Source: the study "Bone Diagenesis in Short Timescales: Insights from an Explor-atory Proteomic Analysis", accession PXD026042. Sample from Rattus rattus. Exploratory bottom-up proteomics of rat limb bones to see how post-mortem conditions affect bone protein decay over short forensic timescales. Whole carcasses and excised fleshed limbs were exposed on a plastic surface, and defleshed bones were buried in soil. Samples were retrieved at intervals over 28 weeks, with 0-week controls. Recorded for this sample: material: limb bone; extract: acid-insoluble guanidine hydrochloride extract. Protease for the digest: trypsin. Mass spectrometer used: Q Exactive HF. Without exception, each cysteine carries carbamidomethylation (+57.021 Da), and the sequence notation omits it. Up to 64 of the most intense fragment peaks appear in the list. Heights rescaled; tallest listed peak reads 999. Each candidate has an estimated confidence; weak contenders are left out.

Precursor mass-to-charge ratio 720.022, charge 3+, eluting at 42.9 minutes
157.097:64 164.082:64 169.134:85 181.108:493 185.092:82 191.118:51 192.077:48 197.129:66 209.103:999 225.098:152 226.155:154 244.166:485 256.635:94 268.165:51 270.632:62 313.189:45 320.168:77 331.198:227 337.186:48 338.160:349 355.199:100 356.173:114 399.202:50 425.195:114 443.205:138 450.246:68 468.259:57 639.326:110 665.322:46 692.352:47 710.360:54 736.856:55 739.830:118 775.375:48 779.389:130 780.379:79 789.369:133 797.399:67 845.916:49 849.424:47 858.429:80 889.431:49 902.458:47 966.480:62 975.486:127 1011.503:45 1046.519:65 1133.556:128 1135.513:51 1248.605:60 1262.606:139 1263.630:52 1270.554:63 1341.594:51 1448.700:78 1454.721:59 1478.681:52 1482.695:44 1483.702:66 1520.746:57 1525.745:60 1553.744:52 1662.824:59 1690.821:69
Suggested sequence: HAFSPVASVESASGEVLHSPK with a sodium ion in place of a proton (+21.982 Da); the site is not settled (90%)
Fragment ions:
244.166	y2
331.198	y3
468.259	y4
975.486	y9
1046.519	y10
1133.556	y11
1262.606	y12
1448.700	y14
858.429	y17++
209.103	b2
356.173	b3
443.205	b4
270.632	b5++
639.326	b6
320.168	b6++
710.360	b7
797.399	b8
399.202	b8++
1478.681	b15
739.830	b15++
789.369	b16++
1690.821	b17
845.916	b17++
226.155	y2-H2O
313.189	y3-H2O
157.097	y3-H2O++
450.246	y4-H2O
849.424	y17-H2O++
966.480	y19-H2O++
338.160	b3-H2O
425.195	b4-H2O
692.352	b7-H2O
779.389	b8-H2O
181.108	a2
169.134	int(PV-CO)
185.092	int(SP)
197.129	int(PV)
225.098	int(HS)
268.165	int(PVA)
355.199	int(SPVA)